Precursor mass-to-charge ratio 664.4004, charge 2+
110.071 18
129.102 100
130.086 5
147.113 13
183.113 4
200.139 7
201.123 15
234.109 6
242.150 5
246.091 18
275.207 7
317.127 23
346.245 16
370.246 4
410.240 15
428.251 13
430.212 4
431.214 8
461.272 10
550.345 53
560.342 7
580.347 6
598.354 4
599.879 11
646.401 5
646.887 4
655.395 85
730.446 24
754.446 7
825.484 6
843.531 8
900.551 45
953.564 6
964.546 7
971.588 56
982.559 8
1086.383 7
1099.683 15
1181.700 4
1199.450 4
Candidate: EVKAGLGLVDAKK
How sure: 0.99
Modified residues: none; Chemical formula: C59H106N16O18; Error: -0.6 ppm; Share of listed intensity explained: 81%; Bonds covered: 11 of 12; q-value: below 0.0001; Taxon: Akkermansia muciniphila; Neutral mass: 1326.786 Da
Fragment matches: y1-H2O at 129.102, y1-NH3 at 130.086, y1 at 147.113, KA internal at 200.139, a2 at 201.123, AGL internal at 242.150, y2 at 275.207, y3 at 346.245, KAGL internal at 370.246, b4-H2O at 410.240, b4 at 428.251, y4 at 461.272, y11^2 at 550.345, y5 at 560.342, b6-H2O at 580.347, b6 at 598.354, y12^2 at 599.879, precursor-H2O^2 at 655.395, y7 at 730.446, y8 at 843.531, y9 at 900.551, b10-H2O at 964.546, y10 at 971.588, b10 at 982.559, y11 at 1099.683

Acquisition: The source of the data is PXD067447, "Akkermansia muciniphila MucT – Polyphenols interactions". The sample was taken from Akkermansia muciniphila ATCC BAA-835. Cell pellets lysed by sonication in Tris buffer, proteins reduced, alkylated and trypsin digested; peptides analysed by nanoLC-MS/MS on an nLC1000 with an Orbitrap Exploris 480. The sample: strain: MucT (ATCC BAA-835); material: cells; medium: basal medium; treatment: vehicle control; time: 21 h. Protein digestion was performed with trypsin. The instrument was Orbitrap Exploris 480, and the fragmentation method was HCD.